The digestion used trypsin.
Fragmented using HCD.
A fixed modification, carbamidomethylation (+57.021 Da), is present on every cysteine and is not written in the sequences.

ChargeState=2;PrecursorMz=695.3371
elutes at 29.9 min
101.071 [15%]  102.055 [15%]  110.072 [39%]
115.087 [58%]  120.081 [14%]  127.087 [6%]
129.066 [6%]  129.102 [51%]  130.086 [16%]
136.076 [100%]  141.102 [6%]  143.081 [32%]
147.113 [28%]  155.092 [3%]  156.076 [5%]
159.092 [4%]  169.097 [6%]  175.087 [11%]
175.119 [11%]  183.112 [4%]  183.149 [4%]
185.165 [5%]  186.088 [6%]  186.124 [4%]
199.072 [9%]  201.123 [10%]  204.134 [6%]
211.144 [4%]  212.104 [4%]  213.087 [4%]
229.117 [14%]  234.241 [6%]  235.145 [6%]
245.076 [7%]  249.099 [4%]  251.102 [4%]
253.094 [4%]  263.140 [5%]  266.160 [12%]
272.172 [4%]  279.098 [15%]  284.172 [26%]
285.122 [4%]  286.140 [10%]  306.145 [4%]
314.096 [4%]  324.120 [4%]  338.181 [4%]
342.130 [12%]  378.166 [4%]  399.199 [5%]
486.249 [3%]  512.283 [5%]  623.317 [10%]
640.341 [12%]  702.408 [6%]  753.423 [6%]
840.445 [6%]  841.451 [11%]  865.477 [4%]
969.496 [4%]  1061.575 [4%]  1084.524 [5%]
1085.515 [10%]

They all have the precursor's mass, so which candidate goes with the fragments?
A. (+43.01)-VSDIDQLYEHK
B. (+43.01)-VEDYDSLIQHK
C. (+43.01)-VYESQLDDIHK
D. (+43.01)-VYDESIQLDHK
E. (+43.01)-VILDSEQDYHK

Candidate D, (+43.01)-VYDESIQLDHK.

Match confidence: confident
Peak identities: imm Q = 101.071 | imm E = 102.055 | imm H = 110.072 | a1 = 115.087 | y1-H2O = 129.102 | y1-NH3 = 130.086 | imm Y = 136.076 | b1 = 143.081 | y1 = 147.113 | int. SI-H2O = 183.112 | int. SI = 201.123 | int. LD = 229.117 | int. DE = 245.076 | int. YD-CO = 251.102 | int. DH = 253.094 | y2-H2O = 266.160 | int. YD = 279.098 | y2 = 284.172 | b2 = 306.145 | y3 = 399.199 | y4 = 512.283 | y5-NH3 = 623.317 | y5 = 640.341 | y6 = 753.423 | y8 = 969.496 | y9 = 1084.524